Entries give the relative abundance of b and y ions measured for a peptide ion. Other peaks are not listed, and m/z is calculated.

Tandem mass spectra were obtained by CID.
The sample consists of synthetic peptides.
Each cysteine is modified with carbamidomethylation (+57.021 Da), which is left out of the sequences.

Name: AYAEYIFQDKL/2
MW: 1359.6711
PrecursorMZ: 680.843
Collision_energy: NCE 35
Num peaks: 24
235.1077 120 b2
260.1969 50 y2
306.1448 110 b3
325.6790 20 y5^2+
375.2238 140 y3
382.2211 10 y6^2+
435.1874 210 b4
463.7527 20 y7^2+
503.2824 280 y4
528.2740 60 y8^2+
563.7926 130 y9^2+
598.2507 440 b5
615.2955 849 b10^2+
645.3243 390 y10^2+
650.3508 999 y5
711.3348 949 b6
763.4349 350 y6
858.4033 310 b7
926.4982 480 y7
986.4618 250 b8
1055.5408 220 y8
1101.4888 210 b9
1126.5779 400 y9
1229.5837 190 b10

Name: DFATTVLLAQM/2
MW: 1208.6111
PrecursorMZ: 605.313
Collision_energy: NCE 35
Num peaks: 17
263.1026 100 b2
278.1169 140 y2
334.1397 30 b3
349.1540 360 y3
435.1874 140 b4
462.2381 649 y4
536.2351 60 b5
575.3221 999 y5
635.3035 589 b6
674.3906 150 y6
748.3876 569 b7
775.4382 120 y7
861.4716 659 b8
876.4859 80 y8
932.5088 390 b9
947.5230 60 y9
1060.5674 310 b10

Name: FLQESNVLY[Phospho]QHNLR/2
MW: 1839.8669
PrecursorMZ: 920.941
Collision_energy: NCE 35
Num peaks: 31
288.2030 30 y2
389.2183 30 b3
402.2459 100 y3
512.2422 20 y7^2+
518.2609 60 b4
539.3049 280 y4
561.7764 20 y8^2+
605.2930 50 b5
618.7979 20 y9^2+
662.3139 90 y10^2+
667.3634 460 y5
719.3359 60 b6
720.3214 40 b11^2+
726.8352 80 y11^2+
777.3428 40 b12^2+
790.8645 90 y12^2+
818.4043 280 b7
833.8849 50 b13^2+
847.4065 150 y13^2+
910.3931 549 y6
931.4883 60 b8
1023.4772 999 y7
1122.5455 280 y8
1174.5181 120 b9
1236.5885 280 y9
1302.5765 50 b10
1323.6205 360 y10
1439.6355 90 b11
1452.6631 90 y11
1553.6785 40 b12
1666.7625 90 b13

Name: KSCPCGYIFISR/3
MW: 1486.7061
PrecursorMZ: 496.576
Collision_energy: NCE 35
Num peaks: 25
175.1190 50 y1
262.1510 390 y2
317.1278 10 b5^2+
318.1974 170 y5^2+
345.6385 20 b6^2+
375.2350 320 y3
376.1649 130 b3
399.7291 40 y6^2+
427.1702 380 b7^2+
428.2398 40 y7^2+
473.2177 20 b4
483.7122 609 b8^2+
522.3035 999 y4
557.2465 310 b9^2+
613.7885 90 b10^2+
633.2484 30 b5
635.3875 270 y5
636.7968 100 y10^2+
657.3045 80 b11^2+
680.3129 50 y11^2+
690.2698 60 b6
798.4509 10 y6
853.3331 220 b7
855.4723 40 y7
966.4172 110 b8

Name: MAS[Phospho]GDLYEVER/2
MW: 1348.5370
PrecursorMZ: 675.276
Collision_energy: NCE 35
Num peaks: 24
203.0849 20 b2
304.1616 140 y2
348.1716 10 y5^2+
370.0832 60 b3
403.2299 170 y3
404.7136 40 y6^2+
427.1047 20 b4
462.2271 30 y7^2+
490.7378 20 y8^2+
532.2725 300 y4
542.1317 999 b5
574.2370 40 y9^2+
609.7556 80 y10^2+
655.2157 120 b6
695.3359 370 y5
808.4199 210 y6
818.2791 40 b7
923.4469 50 y7
947.3217 40 b8
980.4683 90 y8
1046.3900 20 b9
1147.4667 110 y9
1175.4326 30 b10
1218.5038 20 y10

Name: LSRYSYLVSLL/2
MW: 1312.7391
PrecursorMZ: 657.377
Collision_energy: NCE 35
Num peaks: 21
201.1234 73 b2
245.1860 88 y2
332.2180 162 y3
357.2245 118 b3
431.2864 103 y4
442.2372 15 b7^2+
491.7715 59 b8^2+
520.2878 73 b4
535.2875 294 b9^2+
544.3705 250 y5
557.3188 29 y9^2+
591.8295 955 b10^2+
600.8348 118 y10^2+
607.3198 73 b5
707.4338 29 y6
770.3832 88 b6
883.4672 191 b7
957.5292 44 y8
982.5356 999 b8
1069.5676 279 b9
1182.6517 29 b10

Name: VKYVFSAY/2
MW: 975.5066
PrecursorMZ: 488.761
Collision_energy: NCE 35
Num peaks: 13
182.0812 759 y1
228.1707 390 b2
253.1183 529 y2
340.1503 340 y3
391.2340 200 b3
398.2236 100 b7^2+
439.2263 30 y7^2+
586.2871 80 y5
637.3708 589 b5
724.4028 380 b6
749.3505 709 y6
795.4399 999 b7
877.4454 90 y7

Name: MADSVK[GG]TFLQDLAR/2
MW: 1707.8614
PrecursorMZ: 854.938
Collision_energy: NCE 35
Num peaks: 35
246.1561 40 y2
318.1118 70 b3
359.2401 320 y3
405.1439 30 b4
424.2025 80 b7^2+
431.7427 30 y7^2+
474.2671 300 y4
482.2665 120 y8^2+
497.7368 110 b8^2+
504.2122 230 b5
554.2788 140 b9^2+
602.3256 629 y5
603.3355 470 y9^2+
618.3081 80 b10^2+
652.8697 200 y10^2+
675.8215 120 b11^2+
696.3857 270 y11^2+
715.4097 599 y6
732.3636 50 b12^2+
746.3502 539 b6
753.8992 280 y12^2+
767.8821 220 b13^2+
789.4177 450 y13^2+
847.3978 80 b7
862.4781 400 y7
963.5258 999 y8
994.4662 220 b8
1107.5503 380 b9
1205.6637 819 y9
1235.6089 280 b10
1304.7321 110 y10
1350.6359 230 b11
1391.7642 70 y11
1463.7198 110 b12
1534.7570 180 b13

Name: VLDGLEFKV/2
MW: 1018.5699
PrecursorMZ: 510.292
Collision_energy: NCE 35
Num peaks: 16
213.1598 270 b2
246.1812 80 y2
328.1867 80 b3
385.2082 50 b4
393.2496 120 y3
451.7527 290 b8^2+
460.7580 70 y8^2+
498.2922 170 b5
522.2922 120 y4
627.3348 100 b6
635.3763 30 y5
692.3978 140 y6
774.4033 190 b7
807.4247 999 y7
902.4982 200 b8
920.5088 50 y8

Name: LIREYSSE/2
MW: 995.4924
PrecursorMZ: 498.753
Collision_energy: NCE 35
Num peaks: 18
148.0604 240 y1
227.1754 150 b2
235.0925 589 y2
322.1245 250 y3
338.1949 10 b5^2+
381.7109 30 b6^2+
383.2765 250 b3
385.6694 10 y6^2+
425.2269 120 b7^2+
442.2114 30 y7^2+
485.1878 60 y4
512.3191 110 b4
614.2304 100 y5
675.3824 829 b5
762.4145 999 b6
770.3315 759 y6
849.4465 959 b7
883.4156 40 y7